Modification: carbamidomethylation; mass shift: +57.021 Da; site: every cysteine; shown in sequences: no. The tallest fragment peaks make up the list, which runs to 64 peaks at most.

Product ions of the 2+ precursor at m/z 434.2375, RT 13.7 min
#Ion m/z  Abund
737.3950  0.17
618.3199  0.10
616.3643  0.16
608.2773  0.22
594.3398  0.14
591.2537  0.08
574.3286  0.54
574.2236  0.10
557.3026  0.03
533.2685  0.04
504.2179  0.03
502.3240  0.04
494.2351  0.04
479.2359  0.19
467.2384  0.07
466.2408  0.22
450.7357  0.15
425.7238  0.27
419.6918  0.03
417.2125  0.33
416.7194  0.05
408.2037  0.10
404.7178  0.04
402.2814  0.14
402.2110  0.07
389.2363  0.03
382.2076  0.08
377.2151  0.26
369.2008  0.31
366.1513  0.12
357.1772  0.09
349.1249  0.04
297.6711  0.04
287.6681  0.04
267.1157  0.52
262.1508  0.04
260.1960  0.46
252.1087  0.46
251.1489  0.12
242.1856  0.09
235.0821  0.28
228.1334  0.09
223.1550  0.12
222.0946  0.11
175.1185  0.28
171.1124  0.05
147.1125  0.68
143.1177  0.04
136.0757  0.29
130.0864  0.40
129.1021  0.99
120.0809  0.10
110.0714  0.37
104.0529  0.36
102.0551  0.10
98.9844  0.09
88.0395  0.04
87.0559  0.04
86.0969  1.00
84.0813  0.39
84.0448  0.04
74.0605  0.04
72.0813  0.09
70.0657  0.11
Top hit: NHNIEIK
Probability: 0.99
Mods: none
Chemical formula: C37H62N12O12
Monoisotopic mass: 866.4610 Da
Error: -0.7 ppm
Bonds covered: 6 of 6
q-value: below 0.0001
Observed mass: 866.460 Da
Annotated peaks:
| m/z | ion |
|---|---|
| 84.0448 | imm E-H2O |
| 84.0813 | imm K-NH3 |
| 86.0969 | imm L/I |
| 87.0559 | a1 |
| 102.0551 | imm E |
| 110.0714 | imm H |
| 129.1021 | y1-H2O |
| 130.0864 | y1-NH3 |
| 147.1125 | y1 |
| 228.1334 | internal NI |
| 235.0821 | b2-NH3 |
| 242.1856 | y2-H2O |
| 252.1087 | b2 |
| 260.1960 | y2 |
| 349.1249 | b3-NH3 |
| 357.1772 | internal NIE |
| 366.1513 | b3 |
| 377.2151 | y6^2+ |
| 389.2363 | y3 |
| 425.7238 | precursor-NH3^2+ |
| 479.2359 | b4 |
| 494.2351 | internal HNIE |
| 502.3240 | y4 |
| 591.2537 | b5-NH3 |
| 608.2773 | b5 |
| 616.3643 | y5 |

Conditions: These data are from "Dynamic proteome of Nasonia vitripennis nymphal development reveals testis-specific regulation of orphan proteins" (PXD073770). Sample origin: Nasonia vitripennis. Proteomic profiling of heads, legs and testes of Nasonia vitripennis males across four successive pupal stages (white, red-eyed white, bicolor, black nymph), with a focus on testis differentiation. Each tissue and stage was sampled as three independent pools of 64 wasps. Proteolysis: trypsin. Mass spectrometer: Q Exactive HF.